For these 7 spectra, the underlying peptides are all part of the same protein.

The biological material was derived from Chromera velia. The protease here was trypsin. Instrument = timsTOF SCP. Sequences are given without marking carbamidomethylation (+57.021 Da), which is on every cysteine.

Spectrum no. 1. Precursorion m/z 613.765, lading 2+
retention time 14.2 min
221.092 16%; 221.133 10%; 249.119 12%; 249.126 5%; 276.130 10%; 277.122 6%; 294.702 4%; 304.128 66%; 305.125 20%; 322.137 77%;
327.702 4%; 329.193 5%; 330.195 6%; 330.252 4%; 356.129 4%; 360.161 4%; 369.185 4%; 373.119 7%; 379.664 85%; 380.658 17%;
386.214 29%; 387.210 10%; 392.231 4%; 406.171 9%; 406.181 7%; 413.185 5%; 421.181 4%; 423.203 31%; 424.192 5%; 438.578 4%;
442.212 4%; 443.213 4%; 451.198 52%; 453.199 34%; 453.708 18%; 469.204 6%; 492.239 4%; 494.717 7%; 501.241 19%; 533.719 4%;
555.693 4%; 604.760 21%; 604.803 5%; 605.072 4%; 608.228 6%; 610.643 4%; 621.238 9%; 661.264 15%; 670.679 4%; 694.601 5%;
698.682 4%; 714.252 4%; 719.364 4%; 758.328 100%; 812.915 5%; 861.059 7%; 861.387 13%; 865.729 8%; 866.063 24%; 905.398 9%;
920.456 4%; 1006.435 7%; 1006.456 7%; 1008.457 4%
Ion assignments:
* 329.193 = y3
* 386.214 = y4
* 501.241 = y5
* 661.264 = y6
* 758.328 = y7
* 379.664 = y7++
* 905.398 = y8
* 453.199 = y8++
* 1006.435 = y9
* 221.092 = b2
* 322.137 = b3
* 469.204 = b4
* 369.185 = y4-NH3
* 494.717 = y9-H2O++
* 304.128 = b3-H2O
* 451.198 = b4-H2O
* 604.760 = precursor-H2O++
* 373.119 = internal PCD
Best match: GYTFPCDGPGR
Confidence: 0.99
Other contenders: none

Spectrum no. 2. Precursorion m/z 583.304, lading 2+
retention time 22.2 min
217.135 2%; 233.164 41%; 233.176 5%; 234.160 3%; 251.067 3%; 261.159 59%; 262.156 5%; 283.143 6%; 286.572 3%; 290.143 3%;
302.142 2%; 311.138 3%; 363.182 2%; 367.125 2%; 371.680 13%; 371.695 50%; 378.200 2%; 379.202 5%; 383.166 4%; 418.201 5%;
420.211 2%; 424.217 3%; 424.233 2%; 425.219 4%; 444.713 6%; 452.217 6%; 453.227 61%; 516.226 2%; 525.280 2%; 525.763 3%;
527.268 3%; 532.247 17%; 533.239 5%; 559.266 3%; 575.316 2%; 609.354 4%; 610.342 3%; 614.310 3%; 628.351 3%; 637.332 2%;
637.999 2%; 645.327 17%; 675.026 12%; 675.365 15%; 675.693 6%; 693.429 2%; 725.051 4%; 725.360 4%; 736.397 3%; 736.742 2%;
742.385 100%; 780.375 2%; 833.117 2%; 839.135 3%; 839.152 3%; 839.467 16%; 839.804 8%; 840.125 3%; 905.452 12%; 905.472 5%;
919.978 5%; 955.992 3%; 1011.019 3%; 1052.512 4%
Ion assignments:
* 290.143 = y2
* 418.201 = y3
* 532.247 = y4
* 645.327 = y5
* 742.385 = y6
* 371.695 = y6++
* 905.452 = y7
* 453.227 = y7++
* 1052.512 = y8
* 261.159 = b2
* 424.217 = b3
* 725.360 = y6-NH3
* 363.182 = y6-NH3++
* 444.713 = y7-NH3++
* 233.164 = a2
* 283.143 = internal FY-CO
* 311.138 = internal FY
Best match: LFYPLNQRD
Confidence: 0.99
Other contenders: none

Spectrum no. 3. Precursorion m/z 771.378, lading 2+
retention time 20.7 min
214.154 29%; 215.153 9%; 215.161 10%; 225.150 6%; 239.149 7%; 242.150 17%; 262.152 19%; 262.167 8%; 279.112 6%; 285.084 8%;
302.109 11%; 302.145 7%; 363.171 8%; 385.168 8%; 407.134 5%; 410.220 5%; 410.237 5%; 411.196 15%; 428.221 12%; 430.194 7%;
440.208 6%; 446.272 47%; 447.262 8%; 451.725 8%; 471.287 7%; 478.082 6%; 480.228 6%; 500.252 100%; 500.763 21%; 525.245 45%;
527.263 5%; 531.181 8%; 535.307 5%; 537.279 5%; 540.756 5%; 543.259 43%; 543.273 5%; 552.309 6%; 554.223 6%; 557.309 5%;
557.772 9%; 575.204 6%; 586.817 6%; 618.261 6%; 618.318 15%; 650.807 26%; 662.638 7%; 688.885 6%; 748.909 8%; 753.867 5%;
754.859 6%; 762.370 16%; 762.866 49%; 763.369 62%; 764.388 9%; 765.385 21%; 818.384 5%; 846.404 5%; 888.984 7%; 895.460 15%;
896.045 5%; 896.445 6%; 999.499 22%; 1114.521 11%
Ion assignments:
* 262.152 = y2
* 446.272 = y4
* 618.318 = y6
* 765.385 = y7
* 451.725 = y8++
* 999.499 = y9
* 500.252 = y9++
* 1114.521 = y10
* 557.772 = y10++
* 650.807 = y11++
* 242.150 = b2
* 428.221 = b3
* 543.259 = b4
* 410.220 = b3-H2O
* 411.196 = b3-NH3
* 525.245 = b4-H2O
* 214.154 = a2
* 762.370 = precursor-H2O++
* 762.866 = precursor-NH3++
* 763.369 = precursor-NH3++ isotope
Best match: QIWDPHFGDALSR
Confidence: 0.99
Other contenders: none

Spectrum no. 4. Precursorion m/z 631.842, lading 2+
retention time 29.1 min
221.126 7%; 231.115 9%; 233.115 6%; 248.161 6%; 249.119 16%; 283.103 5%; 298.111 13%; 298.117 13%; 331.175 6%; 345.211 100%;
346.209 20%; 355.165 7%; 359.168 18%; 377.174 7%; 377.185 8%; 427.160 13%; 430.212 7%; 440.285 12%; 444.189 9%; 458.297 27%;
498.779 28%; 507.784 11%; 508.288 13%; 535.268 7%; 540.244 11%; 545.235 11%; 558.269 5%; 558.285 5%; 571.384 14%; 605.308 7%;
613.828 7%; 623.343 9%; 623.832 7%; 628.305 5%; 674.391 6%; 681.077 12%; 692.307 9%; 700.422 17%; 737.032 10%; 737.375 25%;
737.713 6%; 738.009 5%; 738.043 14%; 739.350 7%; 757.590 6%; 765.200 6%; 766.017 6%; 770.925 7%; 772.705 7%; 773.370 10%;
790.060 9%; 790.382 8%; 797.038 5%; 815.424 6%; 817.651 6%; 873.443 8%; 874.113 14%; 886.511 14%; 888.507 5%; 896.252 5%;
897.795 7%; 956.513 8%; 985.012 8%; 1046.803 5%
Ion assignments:
* 248.161 = y2
* 345.211 = y3
* 458.297 = y4
* 571.384 = y5
* 700.422 = y6
* 886.511 = y7
* 507.784 = y8++
* 249.119 = b2
* 377.185 = b3
* 692.307 = b5
* 440.285 = y4-H2O
* 498.779 = y8-H2O++
* 231.115 = b2-H2O
* 359.168 = b3-H2O
* 221.126 = a2
* 444.189 = internal QWE
* 545.235 = internal TQWE
* 508.288 = y8++ isotope
Best match: FTQWELLPTK
Confidence: 0.99
Other contenders: none

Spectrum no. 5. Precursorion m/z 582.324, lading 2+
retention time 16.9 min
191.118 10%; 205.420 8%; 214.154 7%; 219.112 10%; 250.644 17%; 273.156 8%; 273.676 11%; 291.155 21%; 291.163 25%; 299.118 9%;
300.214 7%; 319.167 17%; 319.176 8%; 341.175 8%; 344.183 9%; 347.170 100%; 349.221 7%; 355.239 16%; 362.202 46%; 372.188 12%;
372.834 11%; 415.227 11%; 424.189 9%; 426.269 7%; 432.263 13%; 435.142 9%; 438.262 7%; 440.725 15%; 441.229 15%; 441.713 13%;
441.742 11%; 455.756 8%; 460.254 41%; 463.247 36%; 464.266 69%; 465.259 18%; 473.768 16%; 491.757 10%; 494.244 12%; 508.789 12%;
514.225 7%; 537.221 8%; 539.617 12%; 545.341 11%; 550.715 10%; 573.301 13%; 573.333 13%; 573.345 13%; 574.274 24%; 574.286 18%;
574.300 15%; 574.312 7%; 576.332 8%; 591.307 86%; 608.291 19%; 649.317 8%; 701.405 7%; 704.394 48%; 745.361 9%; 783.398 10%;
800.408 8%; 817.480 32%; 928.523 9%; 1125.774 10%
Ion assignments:
* 291.163 = y3
* 362.202 = y4
* 463.247 = y5
* 591.307 = y6
* 704.394 = y7
* 817.480 = y8
* 508.789 = y10++
* 219.112 = b2
* 347.170 = b3
* 460.254 = b4
* 573.345 = b5
* 701.405 = b6
* 273.156 = y3-H2O
* 573.301 = y6-H2O
* 574.286 = y6-NH3
* 344.183 = y7-NH3++
* 928.523 = y9-NH3
* 464.266 = y9-H2O++
* 191.118 = a2
* 319.176 = a3
* 545.341 = a5
* 426.269 = internal AQLI
Best match: FAQLIQTASGK
Confidence: 0.99
Other contenders: none

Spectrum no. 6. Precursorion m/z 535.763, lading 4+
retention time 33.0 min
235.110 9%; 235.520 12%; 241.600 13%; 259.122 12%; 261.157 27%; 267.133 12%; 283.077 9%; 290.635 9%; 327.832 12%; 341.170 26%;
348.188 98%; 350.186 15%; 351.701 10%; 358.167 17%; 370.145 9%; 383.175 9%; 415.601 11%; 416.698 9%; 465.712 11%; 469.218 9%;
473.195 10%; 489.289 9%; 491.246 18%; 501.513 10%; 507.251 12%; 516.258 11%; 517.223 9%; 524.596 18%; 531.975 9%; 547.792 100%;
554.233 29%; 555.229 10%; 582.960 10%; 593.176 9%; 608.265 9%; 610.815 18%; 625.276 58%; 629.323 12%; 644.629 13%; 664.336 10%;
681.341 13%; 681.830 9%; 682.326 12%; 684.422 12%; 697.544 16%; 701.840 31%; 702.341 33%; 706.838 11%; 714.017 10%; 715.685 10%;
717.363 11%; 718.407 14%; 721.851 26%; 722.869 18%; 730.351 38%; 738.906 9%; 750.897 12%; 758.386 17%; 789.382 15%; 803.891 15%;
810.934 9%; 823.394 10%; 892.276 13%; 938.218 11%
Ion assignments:
* 261.157 = y2
* 348.188 = y3
* 681.341 = y5
* 341.170 = y5++
* 701.840 = y11++
* 758.386 = y12++
* 554.233 = b5
* 625.276 = b6
* 491.246 = b9++
* 327.832 = b9+++
* 547.792 = b10++
* 629.323 = b11++
* 730.351 = b13++
* 803.891 = b14++
* 516.258 = y4-H2O
* 259.122 = y4-NH3++
* 664.336 = b12-NH3++
* 721.851 = b13-NH3++
* 714.017 = precursor+++
* 702.341 = y11++ isotope
Best match: PHFGDALSRIYSDFWSNK
Confidence: 0.99
Other contenders: none

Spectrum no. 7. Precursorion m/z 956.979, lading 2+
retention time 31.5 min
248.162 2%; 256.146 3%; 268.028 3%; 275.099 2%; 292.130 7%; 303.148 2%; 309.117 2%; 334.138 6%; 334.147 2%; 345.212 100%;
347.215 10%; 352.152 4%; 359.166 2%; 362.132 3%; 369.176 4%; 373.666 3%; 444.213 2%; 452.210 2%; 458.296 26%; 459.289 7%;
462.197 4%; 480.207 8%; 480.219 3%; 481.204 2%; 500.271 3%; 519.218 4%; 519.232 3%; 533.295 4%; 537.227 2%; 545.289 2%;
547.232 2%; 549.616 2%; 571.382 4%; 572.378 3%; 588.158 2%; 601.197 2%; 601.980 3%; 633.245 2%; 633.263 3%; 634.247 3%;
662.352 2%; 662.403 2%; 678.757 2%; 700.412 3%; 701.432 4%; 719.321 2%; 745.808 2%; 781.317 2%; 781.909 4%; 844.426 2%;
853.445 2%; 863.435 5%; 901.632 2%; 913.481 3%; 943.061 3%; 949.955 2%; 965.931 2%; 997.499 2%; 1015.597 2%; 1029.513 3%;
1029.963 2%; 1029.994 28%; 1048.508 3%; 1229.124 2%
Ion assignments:
* 248.162 = y2
* 345.212 = y3
* 458.296 = y4
* 571.382 = y5
* 700.412 = y6
* 352.152 = b3
* 480.207 = b4
* 537.227 = b5
* 334.138 = b3-H2O
* 462.197 = b4-H2O
* 519.218 = b5-H2O
* 633.263 = b6-H2O
* 634.247 = b6-NH3
* 781.317 = b7-NH3
* 452.210 = a4
* 292.130 = internal YQ
Best match: STYQGNFTQWELLPTK
Confidence: 0.99
Other contenders: none

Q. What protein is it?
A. photosystem I (psaB, D9IXI4).

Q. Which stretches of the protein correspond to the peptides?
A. STYQGNFTQWELLPTK (380-395), FTQWELLPTK (386-395), QIWDPHFGDALSR (402-414), PHFGDALSRIYSDFWSNK (406-423), FAQLIQTASGK (870-880), LFYPLNQRD (890-898), GYTFPCDGPGR (962-972).

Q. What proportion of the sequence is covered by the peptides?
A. 69/1139 residues (6%).